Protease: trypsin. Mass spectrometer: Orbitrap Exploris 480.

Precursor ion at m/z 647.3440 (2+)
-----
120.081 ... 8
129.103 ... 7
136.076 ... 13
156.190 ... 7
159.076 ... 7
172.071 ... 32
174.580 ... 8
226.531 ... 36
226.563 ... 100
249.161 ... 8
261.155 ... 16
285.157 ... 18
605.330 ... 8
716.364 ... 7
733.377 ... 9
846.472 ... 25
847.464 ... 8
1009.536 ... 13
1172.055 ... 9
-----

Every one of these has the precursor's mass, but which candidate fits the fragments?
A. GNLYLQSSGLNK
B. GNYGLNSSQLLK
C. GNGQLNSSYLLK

GNLYLQSSGLNK, listed as A. Number of matched b and y ions: 7 for A, 1 for B and 1 for C.

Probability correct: 99%
Peak assignments: 172.071 = b2, 846.472 = y8, 285.157 = b3, 261.155 = y2, 1009.536 = y9, 136.076 = imm. Y, 733.377 = y7, 605.330 = y6, 716.364 = y7-NH3, 129.103 = y1-H2O